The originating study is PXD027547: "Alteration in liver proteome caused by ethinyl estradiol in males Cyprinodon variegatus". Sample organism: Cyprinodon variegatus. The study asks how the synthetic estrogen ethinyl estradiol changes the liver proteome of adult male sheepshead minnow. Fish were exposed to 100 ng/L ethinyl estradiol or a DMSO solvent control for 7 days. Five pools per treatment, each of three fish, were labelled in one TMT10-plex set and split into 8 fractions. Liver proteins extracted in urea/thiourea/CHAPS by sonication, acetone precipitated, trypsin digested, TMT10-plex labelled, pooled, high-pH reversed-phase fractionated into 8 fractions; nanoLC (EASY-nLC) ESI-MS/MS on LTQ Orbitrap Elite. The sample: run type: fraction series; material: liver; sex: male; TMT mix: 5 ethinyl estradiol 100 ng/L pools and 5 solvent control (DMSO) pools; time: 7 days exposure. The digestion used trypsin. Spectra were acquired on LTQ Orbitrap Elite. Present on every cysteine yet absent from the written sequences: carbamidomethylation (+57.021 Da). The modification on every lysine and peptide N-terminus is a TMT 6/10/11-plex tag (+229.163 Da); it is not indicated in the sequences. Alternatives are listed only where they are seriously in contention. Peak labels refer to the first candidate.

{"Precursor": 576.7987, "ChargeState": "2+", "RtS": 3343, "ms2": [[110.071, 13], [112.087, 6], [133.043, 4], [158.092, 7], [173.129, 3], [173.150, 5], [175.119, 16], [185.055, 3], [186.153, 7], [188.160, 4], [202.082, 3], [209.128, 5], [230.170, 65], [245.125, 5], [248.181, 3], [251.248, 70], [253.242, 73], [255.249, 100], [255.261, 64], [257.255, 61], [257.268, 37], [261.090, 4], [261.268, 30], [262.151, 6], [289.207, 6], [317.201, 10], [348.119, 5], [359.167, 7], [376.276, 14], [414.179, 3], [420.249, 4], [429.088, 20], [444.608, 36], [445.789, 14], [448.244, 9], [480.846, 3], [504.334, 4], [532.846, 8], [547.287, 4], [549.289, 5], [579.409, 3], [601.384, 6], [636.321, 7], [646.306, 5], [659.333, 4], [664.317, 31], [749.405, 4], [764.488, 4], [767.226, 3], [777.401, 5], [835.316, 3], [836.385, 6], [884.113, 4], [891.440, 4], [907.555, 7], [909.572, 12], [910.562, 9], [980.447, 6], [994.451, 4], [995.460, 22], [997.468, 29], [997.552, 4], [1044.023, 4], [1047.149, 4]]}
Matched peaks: 112.087 [immonium R-NH3], 158.092 [y1-NH3], 175.119 [y1], 230.170 [tag ion], 245.125 [y2-NH3], 262.151 [y2], 289.207 [a1], 317.201 [b1], 359.167 [y3-NH3], 420.249 [a2], 448.244 [b2], 549.289 [a3], 636.321 [a4], 646.306 [b4-H2O], 664.317 [b4], 749.405 [a5], 777.401 [b5], 836.385 [y7], 891.440 [b6]
Candidate sequences:
1) SMESINSR, 90%
Modifications: only the fixed ones
Molecular formula: C43[13C]4H82N13[15N]O17S
Calculated monoisotopic mass: 1151.5808 Da
Precursor error: +1.8 ppm
Explained intensity: 22%
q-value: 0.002
Species: Cyprinodon variegatus